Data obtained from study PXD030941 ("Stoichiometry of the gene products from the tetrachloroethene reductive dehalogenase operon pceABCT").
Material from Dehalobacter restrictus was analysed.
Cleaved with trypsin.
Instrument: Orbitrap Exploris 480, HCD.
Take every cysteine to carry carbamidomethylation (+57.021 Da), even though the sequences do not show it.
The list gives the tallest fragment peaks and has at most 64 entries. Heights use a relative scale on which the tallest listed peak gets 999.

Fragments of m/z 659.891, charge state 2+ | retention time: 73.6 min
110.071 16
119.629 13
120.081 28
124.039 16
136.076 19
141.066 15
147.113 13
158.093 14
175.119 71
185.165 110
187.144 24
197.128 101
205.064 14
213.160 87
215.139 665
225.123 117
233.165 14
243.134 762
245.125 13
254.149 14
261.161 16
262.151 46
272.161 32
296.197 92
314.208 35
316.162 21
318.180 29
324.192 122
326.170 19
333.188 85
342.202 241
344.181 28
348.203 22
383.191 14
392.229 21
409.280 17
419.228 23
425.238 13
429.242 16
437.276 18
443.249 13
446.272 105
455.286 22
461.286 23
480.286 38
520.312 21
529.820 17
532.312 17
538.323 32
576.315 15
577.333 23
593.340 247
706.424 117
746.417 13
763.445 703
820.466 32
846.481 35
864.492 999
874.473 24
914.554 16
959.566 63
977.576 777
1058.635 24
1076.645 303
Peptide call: ELVLTGLFLASR
Estimated confidence: almost certain
Modifications: none
Theoretical neutral mass: 1317.7656 Da
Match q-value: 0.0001
Order not fixed by the main ion series: E1-L2
Marked peaks:
120.081 F immonium
158.093 y1-NH3+
175.119 y1+
185.165 LV-CO internal
213.160 LV internal
215.139 a2+
225.123 b2-H2O+
233.165 LF-CO internal
243.134 b2+
245.125 y2-NH3+
254.149 LTG-H2O internal
261.161 LF internal
262.151 y2+
272.161 LTG internal
314.208 a3+
316.162 y3-NH3+
318.180 GLF internal
324.192 b3-H2O+
333.188 y3+
342.202 b3+
419.228 TGLF internal
429.242 y4-NH3+
437.276 b4-H2O+
446.272 y4+
455.286 b4+
480.286 y9-H2O++
529.820 y10-H2O++
538.323 b5-H2O+
576.315 y5-NH3+
593.340 y5+
706.424 y6+
746.417 y7-NH3+
763.445 y7+
846.481 y8-H2O+
864.492 y8+
959.566 y9-H2O+
977.576 y9+
1058.635 y10-H2O+
1076.645 y10+